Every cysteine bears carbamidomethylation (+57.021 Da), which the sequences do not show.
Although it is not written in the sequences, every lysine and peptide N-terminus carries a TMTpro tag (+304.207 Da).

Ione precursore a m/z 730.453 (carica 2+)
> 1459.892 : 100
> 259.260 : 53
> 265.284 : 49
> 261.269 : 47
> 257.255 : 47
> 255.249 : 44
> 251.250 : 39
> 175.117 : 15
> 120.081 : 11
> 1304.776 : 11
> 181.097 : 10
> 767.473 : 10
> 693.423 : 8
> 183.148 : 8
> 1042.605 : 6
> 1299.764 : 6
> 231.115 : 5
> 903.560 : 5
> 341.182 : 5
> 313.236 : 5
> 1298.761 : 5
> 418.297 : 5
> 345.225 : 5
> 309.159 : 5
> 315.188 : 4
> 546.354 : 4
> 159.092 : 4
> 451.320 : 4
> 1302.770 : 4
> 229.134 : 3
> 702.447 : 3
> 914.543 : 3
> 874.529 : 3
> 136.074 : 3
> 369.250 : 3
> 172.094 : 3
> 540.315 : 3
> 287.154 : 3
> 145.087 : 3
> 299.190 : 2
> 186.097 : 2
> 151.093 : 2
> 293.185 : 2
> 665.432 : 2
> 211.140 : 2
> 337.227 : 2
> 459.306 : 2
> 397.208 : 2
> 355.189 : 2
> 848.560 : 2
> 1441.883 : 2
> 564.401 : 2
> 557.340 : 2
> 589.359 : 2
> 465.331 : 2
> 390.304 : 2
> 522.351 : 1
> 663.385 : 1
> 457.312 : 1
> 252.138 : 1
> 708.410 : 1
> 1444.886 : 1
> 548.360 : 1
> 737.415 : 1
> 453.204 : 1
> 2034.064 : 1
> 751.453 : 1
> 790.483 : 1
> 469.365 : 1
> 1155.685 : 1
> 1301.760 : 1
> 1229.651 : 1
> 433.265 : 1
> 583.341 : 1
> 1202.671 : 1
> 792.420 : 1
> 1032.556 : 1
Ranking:
* LQFPLPTALR | 0.90
Mods: only the fixed ones
Elemental formula: C63[13C]7H115N15[15N]2O16
Cleavages seen: 6 of 9
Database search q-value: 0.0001
Fragment assignments: 120.081 [Imm-F], 175.117 [y(1)], 390.304 [a(1)], 418.297 [b(1)], 540.315 [y(5)-NH3], 546.354 [b(2)], 557.340 [y(5)], 665.432 [a(3)], 693.423 [b(3)], 767.473 [y(7)], 790.483 [b(4)], 903.560 [b(5)], 914.543 [y(8)], 1042.605 [y(9)], 1155.685 [b(8)-NH3], 1459.892 [prec]

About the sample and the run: Source organism: Cricetulus griseus. Conditions of this sample: run type: fraction series; strain: CHO-K1 GS; material: cells; extract: tryptic peptides, high pH reversed-phase fraction; fraction: fraction 4. Digest: trypsin. Mass spectrometer used: timsTOF Pro.